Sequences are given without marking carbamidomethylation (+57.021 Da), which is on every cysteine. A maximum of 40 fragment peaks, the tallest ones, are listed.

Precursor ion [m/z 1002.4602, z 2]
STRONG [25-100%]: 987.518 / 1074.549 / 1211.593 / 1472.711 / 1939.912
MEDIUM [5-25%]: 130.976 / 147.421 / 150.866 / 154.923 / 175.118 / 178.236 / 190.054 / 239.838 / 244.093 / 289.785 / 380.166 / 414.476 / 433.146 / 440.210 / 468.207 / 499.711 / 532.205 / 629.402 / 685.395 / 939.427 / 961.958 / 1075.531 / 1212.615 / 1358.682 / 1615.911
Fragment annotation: [(175.12, "y1 +R"), (629.40, "y5"), (987.52, "y9"), (1074.55, "y10 +S"), (1211.59, "y11 +H"), (1358.68, "y12 +F"), (1472.71, "y13 +N"), (190.05, "b1 +(ac)-M(ox)"), (433.15, "b3 +EN"), (532.21, "b4 +V"), (244.09, "internal-EN")]
Call: (ac)-M(ox)ENVNFHSGGEDIVIER - near certain, 99%
Mods: acetylation on the N-terminus and oxidation on M1
Chemical formula: C84H130N24O31S
Calculated monoisotopic mass: 2002.9055 Da
Error: +0.2 ppm
Share of listed intensity explained: 52%
Backbone bonds with an ion: 9 of 16
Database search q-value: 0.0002
Source protein: E3 ubiquitin-protein ligase TRIM33 (LOC113500246, A0A7E5W7Z8)
Taxon: Trichoplusia ni
Neutral mass: 2002.906 Da

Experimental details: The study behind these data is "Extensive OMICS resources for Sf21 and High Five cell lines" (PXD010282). The study covers Spodoptera frugiperda and Trichoplusia ni. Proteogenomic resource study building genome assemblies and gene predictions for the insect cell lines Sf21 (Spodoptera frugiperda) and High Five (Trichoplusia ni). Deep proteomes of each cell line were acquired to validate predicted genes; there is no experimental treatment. Recorded for this sample: strain: High Five; material: cells; extract: tryptic peptides, high pH reversed-phase prefractionated; method: MaxQuant Andromeda peak list, HCD FTMS. Enzyme: trypsin. Charge deconvolution was applied to those fragments whose charge was readable.